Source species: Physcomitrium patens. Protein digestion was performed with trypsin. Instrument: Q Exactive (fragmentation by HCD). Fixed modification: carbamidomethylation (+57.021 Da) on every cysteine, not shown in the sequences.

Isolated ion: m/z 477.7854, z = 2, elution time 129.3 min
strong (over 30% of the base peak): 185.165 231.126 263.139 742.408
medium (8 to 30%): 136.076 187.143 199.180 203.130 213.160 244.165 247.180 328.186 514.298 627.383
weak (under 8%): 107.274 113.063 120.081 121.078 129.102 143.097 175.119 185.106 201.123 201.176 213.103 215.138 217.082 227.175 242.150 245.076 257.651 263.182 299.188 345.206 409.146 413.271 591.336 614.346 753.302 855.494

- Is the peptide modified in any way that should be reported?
  No reportable modification.

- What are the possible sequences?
  VLDLPLER, 99%

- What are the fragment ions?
  175.119: y1; 185.165: a2; 213.160: b2; 257.651: y4++; 328.186: b3; 514.298: y4; 627.383: y5; 742.408: y6; 855.494: y7

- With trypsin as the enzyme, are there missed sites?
  The peptide contains none.

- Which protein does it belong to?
  Bet v I/Major latex protein domain-containing protein (LOC112294218, A0A2K1J3H8), residues 9 to 16.

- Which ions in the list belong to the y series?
  y1, y4, y5, y6 and y7.

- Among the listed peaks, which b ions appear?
  b2 and b3.